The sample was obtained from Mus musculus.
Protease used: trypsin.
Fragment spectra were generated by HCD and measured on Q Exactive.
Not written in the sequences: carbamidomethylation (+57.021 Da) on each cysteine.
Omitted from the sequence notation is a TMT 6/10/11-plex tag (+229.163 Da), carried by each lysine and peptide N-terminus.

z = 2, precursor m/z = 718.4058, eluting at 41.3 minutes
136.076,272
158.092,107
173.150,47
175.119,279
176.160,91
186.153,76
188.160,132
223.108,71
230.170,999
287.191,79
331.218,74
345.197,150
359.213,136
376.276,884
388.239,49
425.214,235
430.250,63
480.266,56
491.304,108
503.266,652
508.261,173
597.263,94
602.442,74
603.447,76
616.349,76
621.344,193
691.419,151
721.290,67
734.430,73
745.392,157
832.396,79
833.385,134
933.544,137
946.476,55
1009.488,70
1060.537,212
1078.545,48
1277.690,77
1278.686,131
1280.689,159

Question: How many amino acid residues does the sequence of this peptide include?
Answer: Residues: 9.

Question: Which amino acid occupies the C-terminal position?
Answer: Lysine, K.

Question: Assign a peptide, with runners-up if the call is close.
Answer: GTDLESLDK [0.99]

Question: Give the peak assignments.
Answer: 230.170: cleaved tag, 287.191: b1, 376.276: y1, 388.239: b2, 491.304: y2, 503.266: b3, 616.349: b4, 691.419: y4, 745.392: b5, 933.544: y6, 1060.537: b8

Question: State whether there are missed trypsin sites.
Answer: None were missed.

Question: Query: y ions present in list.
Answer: y1, y2, y4 and y6.